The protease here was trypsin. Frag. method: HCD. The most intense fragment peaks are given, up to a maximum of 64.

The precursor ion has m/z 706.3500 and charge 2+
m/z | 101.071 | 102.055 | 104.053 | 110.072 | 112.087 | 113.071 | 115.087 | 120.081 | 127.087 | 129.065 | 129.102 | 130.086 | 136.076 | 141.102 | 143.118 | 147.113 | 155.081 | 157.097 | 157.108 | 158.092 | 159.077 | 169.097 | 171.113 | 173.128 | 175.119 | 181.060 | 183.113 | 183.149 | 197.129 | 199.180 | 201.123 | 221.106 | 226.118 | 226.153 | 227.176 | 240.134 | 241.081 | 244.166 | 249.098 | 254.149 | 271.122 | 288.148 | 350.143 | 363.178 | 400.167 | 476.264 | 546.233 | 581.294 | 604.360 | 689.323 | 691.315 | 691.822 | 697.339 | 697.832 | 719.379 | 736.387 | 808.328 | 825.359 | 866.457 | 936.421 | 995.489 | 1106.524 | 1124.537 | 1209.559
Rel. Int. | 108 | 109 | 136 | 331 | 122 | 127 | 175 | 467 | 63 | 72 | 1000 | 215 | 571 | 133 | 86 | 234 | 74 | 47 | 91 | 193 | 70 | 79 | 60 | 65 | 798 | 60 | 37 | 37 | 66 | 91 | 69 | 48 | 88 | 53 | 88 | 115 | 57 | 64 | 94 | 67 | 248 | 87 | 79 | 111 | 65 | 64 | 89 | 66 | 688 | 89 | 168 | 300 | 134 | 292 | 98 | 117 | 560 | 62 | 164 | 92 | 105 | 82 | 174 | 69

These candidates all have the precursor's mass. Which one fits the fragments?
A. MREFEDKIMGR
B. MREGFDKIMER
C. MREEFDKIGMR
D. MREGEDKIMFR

Answer: C, MREEFDKIGMR.

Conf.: 90%
Ions assigned:
y1 +R	175.119
y3 +GM	363.178
y4 +I	476.264
y5 +K	604.360
y6 +D	719.379
y7 +F	866.457
y8 +E	995.489
y9 +E	1124.537
b2 +MR	288.148
b4 +EE	546.233
b6 +FD	808.328
b7 +K	936.421
b9 +IG	1106.524
y1-18	157.108
y1-17	158.092
b2-17	271.122
b3-17	400.167
parent-18^2+	697.339
parent-17^2+	697.832
internal IG-28	143.118
internal IG	171.113
immonium E	102.055
immonium M	104.053
immonium R-17	112.087
immonium F	120.081